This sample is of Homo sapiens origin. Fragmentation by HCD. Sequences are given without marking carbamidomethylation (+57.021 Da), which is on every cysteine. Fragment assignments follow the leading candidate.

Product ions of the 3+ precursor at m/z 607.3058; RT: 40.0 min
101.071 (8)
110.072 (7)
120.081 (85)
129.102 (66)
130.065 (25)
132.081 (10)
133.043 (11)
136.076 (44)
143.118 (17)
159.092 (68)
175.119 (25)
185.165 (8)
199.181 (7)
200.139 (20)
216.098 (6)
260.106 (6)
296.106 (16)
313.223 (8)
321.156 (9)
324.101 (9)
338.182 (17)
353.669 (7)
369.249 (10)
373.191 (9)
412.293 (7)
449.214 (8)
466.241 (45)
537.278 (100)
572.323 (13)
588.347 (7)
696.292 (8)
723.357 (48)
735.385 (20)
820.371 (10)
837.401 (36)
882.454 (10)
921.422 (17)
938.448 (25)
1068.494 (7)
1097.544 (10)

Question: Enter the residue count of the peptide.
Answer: Its length is 14 residues.

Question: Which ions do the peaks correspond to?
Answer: 537.278 is y(4) | 120.081 is imm F | 159.092 is imm W | 723.357 is y(5) | 466.241 is y(3) | 136.076 is imm Y | 837.401 is y(6) | 938.448 is y(7) | 175.119 is y(1) | 200.139 is b(2) | 735.385 is b(6) | 921.422 is y(7)-17 | 338.182 is y(2) | 296.106 is int. CY-28 | 572.323 is b(5) | 133.043 is imm C(cam) | 820.371 is y(6)-17 | 1097.544 is b(9) | 882.454 is b(7) | 324.101 is int. CY | 373.191 is int. LVC | 321.156 is y(2)-17 | 696.292 is y(10)-17^2 | 313.223 is b(3) | 449.214 is y(3)-17 | 101.071 is imm Q | 1068.494 is y(8)-17 | 412.293 is b(4) | 353.669 is y(5)-17^2 | 216.098 is int. TN | 260.106 is int. VC

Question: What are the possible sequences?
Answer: AKLVCYFTNWAQYR
Match probability: 0.98

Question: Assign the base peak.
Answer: Identity of m/z 537.278: y(4) - the last 4 residues (AQYR), charge 1+.

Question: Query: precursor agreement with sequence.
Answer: Using the theoretical m/z of 607.3031, one obtains an error of +4.4 ppm.